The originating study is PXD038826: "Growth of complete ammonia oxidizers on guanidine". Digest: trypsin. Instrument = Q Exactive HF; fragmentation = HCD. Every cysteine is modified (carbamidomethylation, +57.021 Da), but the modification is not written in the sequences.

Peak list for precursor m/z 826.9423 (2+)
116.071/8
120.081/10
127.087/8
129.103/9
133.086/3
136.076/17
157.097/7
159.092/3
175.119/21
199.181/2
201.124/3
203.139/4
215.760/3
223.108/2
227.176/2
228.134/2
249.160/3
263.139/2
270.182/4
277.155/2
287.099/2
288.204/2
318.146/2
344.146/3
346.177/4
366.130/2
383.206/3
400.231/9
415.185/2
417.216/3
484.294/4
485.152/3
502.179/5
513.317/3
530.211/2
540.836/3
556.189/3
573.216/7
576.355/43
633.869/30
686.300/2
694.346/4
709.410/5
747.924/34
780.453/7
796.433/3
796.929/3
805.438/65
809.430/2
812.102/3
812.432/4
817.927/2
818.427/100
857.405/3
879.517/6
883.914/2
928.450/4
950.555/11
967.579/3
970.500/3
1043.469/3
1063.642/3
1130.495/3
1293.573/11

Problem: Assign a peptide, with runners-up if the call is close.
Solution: [Carbamyl]-DLDDAIAVAGRIPGAR
Conf.: probable, 85%

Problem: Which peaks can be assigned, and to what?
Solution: 175.119 -> y1 | 228.134 -> int(VAG) | 344.146 -> int(LDD) | 383.206 -> y4-NH3 | 400.231 -> y4 | 415.185 -> int(LDDA) | 484.294 -> y10(2+) | 502.179 -> b4 | 513.317 -> y5 | 540.836 -> y11(2+) | 573.216 -> b5 | 576.355 -> y12(2+) | 633.869 -> y13(2+) | 686.300 -> b6 | 709.410 -> y7-NH3 | 747.924 -> y15(2+) | 780.453 -> y8-NH3 | 818.427 -> prec-NH3(2+) | 879.517 -> y9-NH3 | 950.555 -> y10-NH3 | 967.579 -> y10 | 1063.642 -> y11-NH3

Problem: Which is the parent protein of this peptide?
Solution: YCII-related domain-containing protein (NITINOP_1531, A0A0S4KTL1), residues 88 to 103.

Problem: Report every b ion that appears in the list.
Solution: b4, b5 and b6.

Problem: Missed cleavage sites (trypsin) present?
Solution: Number missed: 1, directly after R11.

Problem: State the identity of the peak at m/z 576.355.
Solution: The ion y12(2+) accounts for m/z 576.355: the last 12 residues (AIAVAGRIPGAR), charge 2+.